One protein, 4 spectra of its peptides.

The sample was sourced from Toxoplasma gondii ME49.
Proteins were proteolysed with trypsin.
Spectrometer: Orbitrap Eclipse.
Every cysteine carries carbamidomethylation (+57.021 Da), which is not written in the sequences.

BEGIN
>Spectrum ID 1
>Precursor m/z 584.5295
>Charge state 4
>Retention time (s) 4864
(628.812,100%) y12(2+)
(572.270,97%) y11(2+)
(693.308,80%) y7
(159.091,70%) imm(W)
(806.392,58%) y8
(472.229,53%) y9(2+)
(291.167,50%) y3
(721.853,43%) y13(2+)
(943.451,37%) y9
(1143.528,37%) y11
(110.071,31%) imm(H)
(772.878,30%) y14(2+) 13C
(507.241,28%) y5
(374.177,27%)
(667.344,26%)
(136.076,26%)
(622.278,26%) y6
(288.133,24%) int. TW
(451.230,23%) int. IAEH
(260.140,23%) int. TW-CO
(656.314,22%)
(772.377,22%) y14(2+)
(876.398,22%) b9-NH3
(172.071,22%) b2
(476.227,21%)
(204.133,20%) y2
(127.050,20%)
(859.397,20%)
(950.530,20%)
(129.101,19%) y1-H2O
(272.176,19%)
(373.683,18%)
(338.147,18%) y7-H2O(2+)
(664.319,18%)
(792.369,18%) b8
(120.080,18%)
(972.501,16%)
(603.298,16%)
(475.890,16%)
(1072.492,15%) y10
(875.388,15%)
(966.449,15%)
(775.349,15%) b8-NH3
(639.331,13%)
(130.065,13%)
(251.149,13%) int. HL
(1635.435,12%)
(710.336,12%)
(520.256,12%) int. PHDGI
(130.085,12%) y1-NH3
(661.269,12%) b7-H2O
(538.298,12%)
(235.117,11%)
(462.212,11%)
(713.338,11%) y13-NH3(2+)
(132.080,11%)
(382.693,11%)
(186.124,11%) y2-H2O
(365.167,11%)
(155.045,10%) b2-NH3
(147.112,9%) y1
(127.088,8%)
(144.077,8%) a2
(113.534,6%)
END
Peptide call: GNTPHDGITWIAEHLADTDSGK
How sure: 0.99
Other candidates: none

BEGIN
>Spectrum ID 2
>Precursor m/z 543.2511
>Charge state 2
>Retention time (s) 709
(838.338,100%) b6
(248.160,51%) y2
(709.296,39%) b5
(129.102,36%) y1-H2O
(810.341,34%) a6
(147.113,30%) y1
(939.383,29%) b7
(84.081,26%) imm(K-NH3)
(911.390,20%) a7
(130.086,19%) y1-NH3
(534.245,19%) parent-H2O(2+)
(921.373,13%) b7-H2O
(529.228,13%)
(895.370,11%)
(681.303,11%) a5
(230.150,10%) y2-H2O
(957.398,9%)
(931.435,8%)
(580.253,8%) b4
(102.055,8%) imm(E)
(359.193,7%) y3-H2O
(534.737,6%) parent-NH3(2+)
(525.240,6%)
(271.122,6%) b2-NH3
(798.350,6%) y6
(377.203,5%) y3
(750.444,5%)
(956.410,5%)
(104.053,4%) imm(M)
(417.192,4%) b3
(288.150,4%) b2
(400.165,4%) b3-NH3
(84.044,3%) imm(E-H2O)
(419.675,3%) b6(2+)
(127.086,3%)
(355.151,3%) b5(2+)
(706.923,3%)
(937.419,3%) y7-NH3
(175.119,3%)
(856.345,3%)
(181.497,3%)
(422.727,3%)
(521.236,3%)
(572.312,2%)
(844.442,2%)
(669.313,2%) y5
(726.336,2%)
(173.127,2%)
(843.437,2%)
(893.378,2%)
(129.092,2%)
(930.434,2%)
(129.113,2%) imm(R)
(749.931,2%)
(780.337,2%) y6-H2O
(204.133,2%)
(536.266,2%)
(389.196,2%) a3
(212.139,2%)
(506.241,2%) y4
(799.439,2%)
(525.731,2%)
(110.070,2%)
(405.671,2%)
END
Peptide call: MREYEETK
How sure: 0.99
Other candidates: none

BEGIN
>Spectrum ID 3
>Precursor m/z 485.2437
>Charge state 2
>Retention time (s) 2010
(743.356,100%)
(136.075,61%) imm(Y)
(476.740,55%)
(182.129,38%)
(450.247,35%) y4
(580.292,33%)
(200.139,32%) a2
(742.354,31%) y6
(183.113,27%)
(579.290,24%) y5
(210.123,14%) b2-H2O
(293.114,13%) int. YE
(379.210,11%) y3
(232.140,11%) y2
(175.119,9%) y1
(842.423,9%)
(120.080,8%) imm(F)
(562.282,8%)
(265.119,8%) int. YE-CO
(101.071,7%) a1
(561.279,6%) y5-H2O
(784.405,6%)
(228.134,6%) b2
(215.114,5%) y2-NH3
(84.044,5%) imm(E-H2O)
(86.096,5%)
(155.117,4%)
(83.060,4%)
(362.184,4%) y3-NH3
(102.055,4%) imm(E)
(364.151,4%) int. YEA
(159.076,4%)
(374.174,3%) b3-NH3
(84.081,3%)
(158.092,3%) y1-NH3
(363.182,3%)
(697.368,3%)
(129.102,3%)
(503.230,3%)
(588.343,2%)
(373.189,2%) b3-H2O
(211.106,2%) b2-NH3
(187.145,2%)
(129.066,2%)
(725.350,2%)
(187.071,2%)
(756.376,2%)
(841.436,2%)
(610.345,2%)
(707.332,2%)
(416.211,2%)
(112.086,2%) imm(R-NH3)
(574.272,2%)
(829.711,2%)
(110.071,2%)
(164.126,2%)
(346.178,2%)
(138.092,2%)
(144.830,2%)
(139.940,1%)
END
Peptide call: QVYEAFGR
How sure: 0.99
Other candidates: none

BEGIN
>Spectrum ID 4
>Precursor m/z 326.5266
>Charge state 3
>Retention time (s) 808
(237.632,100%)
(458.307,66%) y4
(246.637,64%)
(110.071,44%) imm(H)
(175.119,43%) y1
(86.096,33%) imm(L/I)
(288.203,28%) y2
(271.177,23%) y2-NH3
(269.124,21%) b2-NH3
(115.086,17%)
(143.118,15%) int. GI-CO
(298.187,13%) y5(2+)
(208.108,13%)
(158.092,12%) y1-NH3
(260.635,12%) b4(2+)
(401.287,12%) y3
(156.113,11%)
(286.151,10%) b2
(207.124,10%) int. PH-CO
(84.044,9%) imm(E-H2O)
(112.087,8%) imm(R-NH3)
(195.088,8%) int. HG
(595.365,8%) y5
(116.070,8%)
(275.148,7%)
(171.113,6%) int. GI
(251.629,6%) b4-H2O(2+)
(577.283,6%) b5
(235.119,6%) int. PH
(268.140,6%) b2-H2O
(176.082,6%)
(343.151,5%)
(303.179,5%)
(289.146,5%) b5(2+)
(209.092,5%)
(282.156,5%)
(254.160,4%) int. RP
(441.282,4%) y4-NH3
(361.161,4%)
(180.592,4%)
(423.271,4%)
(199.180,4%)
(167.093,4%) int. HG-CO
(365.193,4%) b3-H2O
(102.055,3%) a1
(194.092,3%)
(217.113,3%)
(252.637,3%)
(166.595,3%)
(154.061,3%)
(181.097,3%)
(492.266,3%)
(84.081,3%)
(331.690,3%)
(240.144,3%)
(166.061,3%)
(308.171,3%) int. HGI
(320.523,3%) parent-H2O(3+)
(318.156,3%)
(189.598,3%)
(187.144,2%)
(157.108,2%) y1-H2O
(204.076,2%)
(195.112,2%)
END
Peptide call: ERPHGILR
How sure: 0.99
Other candidates: none

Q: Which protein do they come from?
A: Transmembrane protein (TGME49_258870, S8F787).

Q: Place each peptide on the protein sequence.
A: GNTPHDGITWIAEHLADTDSGK (198-219), QVYEAFGR (309-316), MREYEETK (706-713), ERPHGILR (747-754).

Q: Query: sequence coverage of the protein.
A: Covered: 46 of 916 residues = 5%.